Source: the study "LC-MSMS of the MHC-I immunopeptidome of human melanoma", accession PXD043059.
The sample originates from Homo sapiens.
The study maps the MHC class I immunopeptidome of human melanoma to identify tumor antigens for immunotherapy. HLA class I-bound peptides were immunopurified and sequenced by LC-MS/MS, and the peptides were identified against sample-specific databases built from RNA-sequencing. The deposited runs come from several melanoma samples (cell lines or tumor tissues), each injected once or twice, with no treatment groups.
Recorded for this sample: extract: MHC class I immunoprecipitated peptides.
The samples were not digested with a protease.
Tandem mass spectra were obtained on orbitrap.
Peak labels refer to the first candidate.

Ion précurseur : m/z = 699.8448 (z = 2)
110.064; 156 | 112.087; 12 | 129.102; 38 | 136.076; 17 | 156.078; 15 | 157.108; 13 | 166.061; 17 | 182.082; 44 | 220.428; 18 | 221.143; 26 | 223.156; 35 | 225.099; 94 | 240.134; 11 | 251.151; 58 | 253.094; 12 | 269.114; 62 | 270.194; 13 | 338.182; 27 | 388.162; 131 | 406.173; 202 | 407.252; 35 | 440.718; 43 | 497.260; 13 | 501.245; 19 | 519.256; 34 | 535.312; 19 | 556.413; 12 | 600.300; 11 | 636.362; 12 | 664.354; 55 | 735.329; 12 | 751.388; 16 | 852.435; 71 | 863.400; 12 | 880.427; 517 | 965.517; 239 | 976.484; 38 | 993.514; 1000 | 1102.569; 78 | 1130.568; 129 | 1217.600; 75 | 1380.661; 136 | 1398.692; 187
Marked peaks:
182.082: y1
269.114: y2
406.173: y3
519.256: y4
735.329: y6
270.194: b2
407.252: b3
535.312: b4
664.354: b5
751.388: b6
880.427: b7
440.718: b7++
993.514: b8
497.260: b8++
1130.568: b9
1217.600: b10
388.162: y3-H2O
501.245: y4-H2O
863.400: b7-NH3
976.484: b8-NH3
600.300: b10-H2O++
636.362: a5
852.435: a7
965.517: a8
223.156: internal-IH-CO
225.099: internal-HS
251.151: internal-IH
338.182: internal-LHS
112.087: immonium R-NH3
136.076: immonium Y
Proposed peptides:
#1 RIHQESELHSY | almost certain, 99%
PTMs: none | Chemical formula: C60H91N19O20 | Theoretical neutral mass: 1397.6688 Da | Error: +4.5 ppm | Share of listed intensity explained: 81% | Source protein: E3 ubiquitin-protein ligase CHIP (STUB1, Q9UNE7) | Location: 154-164 | Measured neutral mass: 1397.675 Da | Residues the ladder does not order: R1-I2